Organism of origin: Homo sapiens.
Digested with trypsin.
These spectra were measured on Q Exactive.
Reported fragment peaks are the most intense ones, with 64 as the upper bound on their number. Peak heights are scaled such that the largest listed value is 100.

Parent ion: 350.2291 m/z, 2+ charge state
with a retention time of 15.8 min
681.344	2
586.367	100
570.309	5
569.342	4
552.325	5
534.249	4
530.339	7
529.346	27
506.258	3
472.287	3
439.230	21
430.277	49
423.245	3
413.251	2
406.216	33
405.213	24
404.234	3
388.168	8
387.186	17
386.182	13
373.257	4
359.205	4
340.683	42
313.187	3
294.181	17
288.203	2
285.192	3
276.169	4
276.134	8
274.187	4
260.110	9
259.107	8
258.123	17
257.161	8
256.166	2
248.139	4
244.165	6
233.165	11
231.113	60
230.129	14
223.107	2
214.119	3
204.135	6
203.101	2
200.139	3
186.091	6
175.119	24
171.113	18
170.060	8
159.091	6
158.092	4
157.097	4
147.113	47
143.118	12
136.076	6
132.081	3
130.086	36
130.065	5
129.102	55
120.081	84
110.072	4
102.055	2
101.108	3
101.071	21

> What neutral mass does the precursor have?
From (m/z − 1.00728) × 2 we get 698.444 Da.

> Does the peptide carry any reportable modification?
None to report.

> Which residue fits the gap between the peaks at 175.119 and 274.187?
The residue matching the gap of 99.068 is valine (V), residue mass 99.068.

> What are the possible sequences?
IGVGVVR (confidence 99%)

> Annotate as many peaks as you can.
* 175.119 = y(1)
* 274.187 = y(2)
* 373.257 = y(3)
* 430.277 = y(4)
* 529.346 = y(5)
* 586.367 = y(6)
* 171.113 = b(2)
* 158.092 = y(1)-NH3
* 257.161 = y(2)-NH3
* 413.251 = y(4)-NH3
* 569.342 = y(6)-NH3
* 143.118 = a(2)
* 214.119 = int(GVG)
* 256.166 = int(VGV)
* 313.187 = int(GVGV)